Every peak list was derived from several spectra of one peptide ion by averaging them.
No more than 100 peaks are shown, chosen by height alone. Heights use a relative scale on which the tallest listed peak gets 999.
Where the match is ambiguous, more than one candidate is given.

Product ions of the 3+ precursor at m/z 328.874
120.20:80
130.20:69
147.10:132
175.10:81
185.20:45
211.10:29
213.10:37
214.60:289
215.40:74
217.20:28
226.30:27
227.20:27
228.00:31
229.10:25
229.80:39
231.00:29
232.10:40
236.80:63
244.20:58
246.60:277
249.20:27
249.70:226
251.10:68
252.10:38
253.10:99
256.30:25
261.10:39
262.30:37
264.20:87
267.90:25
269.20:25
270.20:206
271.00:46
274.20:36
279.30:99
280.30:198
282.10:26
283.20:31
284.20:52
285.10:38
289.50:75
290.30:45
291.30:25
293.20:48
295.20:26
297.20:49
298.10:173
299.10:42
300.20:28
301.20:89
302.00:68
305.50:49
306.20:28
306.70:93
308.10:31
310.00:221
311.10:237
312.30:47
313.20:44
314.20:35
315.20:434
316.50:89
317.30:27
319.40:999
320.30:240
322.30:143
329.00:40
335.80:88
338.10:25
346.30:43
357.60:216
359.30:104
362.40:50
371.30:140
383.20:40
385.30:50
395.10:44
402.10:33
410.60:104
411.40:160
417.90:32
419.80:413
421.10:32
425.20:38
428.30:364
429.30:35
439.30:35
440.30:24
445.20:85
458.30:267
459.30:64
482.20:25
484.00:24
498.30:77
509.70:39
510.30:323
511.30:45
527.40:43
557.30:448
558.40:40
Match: KTVEVIAPK
How sure: secure, 99%
Close rivals: -
Modified residues: none
Molecular formula: C45H81N11O13
Theoretical neutral mass: 983.6015 Da
Intensity explained: 33%
Bond coverage: 5 of 8
Source protein: Heat shock protein 70 homolog C57A7.12 (SPAC57A7.12, P87142)
Protein's organism: Schizosaccharomyces pombe
Order not fixed by the main ion series: K1-E4
Labelled peaks: 147.10 is y1 | 244.20 is y2 | 315.20 is y3 | 428.30 is y4 | 214.60 is y4^2+ | 527.40 is y5 | 264.20 is y5^2+ | 458.30 is b4 | 557.30 is b5 | 279.30 is b5^2+ | 335.80 is b6^2+ | 371.30 is b7^2+ | 419.80 is b8^2+ | 270.20 is b5-H2O^2+ | 301.20 is a3 | 429.30 is y4 isotope | 459.30 is b4 isotope | 558.40 is b5 isotope

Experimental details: This one is from Schizosaccharomyces pombe. Fragmented using CID. Fragment m/z values are accurate only to about 0.5.